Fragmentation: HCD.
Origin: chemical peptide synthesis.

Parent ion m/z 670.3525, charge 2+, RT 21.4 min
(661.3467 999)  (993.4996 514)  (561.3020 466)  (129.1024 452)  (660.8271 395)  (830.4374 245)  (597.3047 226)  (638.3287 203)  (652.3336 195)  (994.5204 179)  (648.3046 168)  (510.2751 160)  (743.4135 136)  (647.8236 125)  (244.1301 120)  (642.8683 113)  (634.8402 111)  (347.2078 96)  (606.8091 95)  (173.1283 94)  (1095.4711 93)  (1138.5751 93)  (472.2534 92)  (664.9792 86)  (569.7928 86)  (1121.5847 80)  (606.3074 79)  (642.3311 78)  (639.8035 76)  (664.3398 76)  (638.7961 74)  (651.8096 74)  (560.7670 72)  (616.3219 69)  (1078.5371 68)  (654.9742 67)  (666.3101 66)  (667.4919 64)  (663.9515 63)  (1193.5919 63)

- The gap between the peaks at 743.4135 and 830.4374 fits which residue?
  It works out to 87.0239, which fits serine (S) (residue mass 87.0320).

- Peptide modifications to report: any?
  No, there is none to report.

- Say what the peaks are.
  472.2534	y4
743.4135	y7
830.4374	y8
993.4996	y9
1121.5847	y10
561.3020	y10^2+
634.8402	y11^2+
347.2078	b3
510.2751	b4
597.3047	b5
1193.5919	b11
129.1024	y1-18
661.3467	precursor-18^2+

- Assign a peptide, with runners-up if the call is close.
  AFKYSSALSTHK
Probability: 0.99

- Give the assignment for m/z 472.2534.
  m/z 472.2534 corresponds to y4, i.e. the last 4 residues (STHK), charge 1+.

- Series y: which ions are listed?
  y4, y7, y8, y9, y10 and y11.